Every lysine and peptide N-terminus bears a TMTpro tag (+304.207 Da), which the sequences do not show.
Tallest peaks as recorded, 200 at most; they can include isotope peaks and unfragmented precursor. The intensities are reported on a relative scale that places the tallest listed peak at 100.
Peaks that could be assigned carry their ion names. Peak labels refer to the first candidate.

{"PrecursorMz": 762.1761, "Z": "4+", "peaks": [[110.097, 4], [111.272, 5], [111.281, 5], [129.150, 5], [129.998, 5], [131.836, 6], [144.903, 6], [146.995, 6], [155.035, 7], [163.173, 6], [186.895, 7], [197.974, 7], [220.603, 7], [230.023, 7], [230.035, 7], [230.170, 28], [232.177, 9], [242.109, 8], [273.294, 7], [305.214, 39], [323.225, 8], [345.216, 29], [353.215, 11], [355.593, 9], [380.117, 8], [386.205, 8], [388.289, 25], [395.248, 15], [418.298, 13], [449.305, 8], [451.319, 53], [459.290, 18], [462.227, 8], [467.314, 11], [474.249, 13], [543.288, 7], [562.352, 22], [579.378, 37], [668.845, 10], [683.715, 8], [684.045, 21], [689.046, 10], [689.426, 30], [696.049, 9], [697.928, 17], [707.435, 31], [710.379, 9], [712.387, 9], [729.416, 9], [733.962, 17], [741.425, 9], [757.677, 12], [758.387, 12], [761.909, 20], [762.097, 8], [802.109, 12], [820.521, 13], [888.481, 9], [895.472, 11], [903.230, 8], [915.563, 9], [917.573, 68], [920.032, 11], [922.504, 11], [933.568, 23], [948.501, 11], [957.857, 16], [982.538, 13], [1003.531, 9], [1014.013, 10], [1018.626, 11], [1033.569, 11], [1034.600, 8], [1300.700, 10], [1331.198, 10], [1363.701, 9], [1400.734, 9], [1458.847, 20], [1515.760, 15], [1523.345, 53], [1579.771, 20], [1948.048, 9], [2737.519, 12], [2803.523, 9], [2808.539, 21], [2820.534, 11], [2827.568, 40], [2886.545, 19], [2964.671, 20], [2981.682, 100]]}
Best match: unidentified

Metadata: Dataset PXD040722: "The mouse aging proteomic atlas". The material is from Mus musculus. Conditions of this sample: strain: C57BL/6J; genotype: wild type; mixed in run: ages 6, 15, 24 and 30 months. Digested with trypsin. The instrument in this experiment was Orbitrap Fusion Lumos.